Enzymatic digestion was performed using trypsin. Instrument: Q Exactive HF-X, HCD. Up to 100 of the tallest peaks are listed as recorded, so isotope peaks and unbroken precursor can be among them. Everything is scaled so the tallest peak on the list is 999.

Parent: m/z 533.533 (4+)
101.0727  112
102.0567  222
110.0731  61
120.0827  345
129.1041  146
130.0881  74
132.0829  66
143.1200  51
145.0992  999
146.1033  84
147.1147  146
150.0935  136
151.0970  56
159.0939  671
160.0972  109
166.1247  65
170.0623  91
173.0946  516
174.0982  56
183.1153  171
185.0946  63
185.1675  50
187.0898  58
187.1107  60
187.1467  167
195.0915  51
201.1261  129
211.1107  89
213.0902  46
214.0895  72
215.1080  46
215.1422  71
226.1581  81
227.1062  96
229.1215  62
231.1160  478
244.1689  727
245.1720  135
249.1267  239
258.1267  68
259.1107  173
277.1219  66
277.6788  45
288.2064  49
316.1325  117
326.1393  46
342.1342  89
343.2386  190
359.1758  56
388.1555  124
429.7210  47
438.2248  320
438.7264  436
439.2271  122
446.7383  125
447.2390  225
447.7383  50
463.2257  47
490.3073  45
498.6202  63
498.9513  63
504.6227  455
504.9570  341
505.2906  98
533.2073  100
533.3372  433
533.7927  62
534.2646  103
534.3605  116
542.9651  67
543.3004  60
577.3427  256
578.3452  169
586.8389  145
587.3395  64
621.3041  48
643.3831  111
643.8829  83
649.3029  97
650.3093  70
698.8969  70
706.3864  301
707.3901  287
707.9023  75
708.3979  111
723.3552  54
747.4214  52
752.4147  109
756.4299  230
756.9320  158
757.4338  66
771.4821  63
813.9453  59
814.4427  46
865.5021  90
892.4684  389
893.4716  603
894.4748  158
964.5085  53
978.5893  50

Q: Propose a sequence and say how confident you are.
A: EFEVDPEIGHIINGHTPVK 95%

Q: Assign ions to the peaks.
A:
147.1147: y1+
343.2386: y3+
752.4147: y7+
865.5021: y8+
978.5893: y9+
586.8389: y11++
643.3831: y12++
707.9023: y13++
756.4299: y14++
504.6227: y14+++
813.9453: y15++
542.9651: y15+++
277.1219: b2+
129.1041: y1-H2O+
130.0881: y1-NH3+
698.8969: y13-H2O++
747.4214: y14-H2O++
259.1107: b2-H2O+
388.1555: b3-H2O+
102.0567: a1+
249.1267: a2+
342.1342: int DPE
110.0731: H immonium
120.0827: F immonium
504.9570: y14+++ iso1
505.2906: y14+++ iso2
543.3004: y15+++ iso1
587.3395: y11++ iso1
643.8829: y12++ iso1
708.3979: y13++ iso1
756.9320: y14++ iso1
757.4338: y14++ iso2
814.4427: y15++ iso1
Probably mixed in: TAWESFVPK [z=2] - b2+ 173.0946, y2+ 244.1689, b3+ 359.1758, y4+ 490.3073, y5+ 577.3427, y6+ 706.3864, y7+ 892.4684